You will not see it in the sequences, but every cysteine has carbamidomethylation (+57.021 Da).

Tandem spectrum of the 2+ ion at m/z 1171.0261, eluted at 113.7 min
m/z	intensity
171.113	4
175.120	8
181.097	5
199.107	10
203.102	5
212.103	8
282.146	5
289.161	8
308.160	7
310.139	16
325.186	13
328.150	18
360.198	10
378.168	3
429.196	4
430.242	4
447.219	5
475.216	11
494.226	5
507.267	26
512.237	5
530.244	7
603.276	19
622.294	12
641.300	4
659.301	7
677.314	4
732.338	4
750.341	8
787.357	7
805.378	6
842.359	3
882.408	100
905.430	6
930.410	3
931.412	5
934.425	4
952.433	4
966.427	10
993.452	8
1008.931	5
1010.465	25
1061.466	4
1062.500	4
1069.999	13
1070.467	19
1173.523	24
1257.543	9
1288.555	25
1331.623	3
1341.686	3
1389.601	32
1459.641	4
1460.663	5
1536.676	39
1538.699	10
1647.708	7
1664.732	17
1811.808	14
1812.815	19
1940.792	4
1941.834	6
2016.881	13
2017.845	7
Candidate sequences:
  TTPTEFQFTDYQPYDFANR: 99%
Modifications: none
Intensity explained: 75%
Cleavages seen: 14 of 18
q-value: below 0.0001
Fragment ions: 171.11: internal TP-CO, 175.12: y1, 181.10: internal TP-H2O, 199.11: internal TP, 203.10: b2, 282.15: b3-H2O, 289.16: y2, 310.14: internal PTE-H2O, 328.15: internal PTE, 360.20: y3, 378.17: internal TEF, 429.20: internal TPTE, 475.22: internal PTEF, 507.27: y4, 512.24: b5-H2O, 530.24: b5, 603.28: internal PTEFQ, 622.29: y5, 659.30: b6-H2O, 677.31: b6, 750.34: internal PTEFQF, 787.36: b7-H2O, 805.38: b7, 882.41: y7, 934.43: b8-H2O, 952.43: b8, 993.45: y8-NH3, 1010.47: y8, 1061.47: y17-NH3^2, 1173.52: y9, 1288.56: y10, 1389.60: y11, 1459.64: b12, 1536.68: y12, 1647.71: y13-NH3, 1664.73: y13, 1811.81: y14, 1812.82: y14 13C

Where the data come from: Digestion was done with trypsin. MS/MS on Orbitrap Exploris 480, fragmentation by HCD.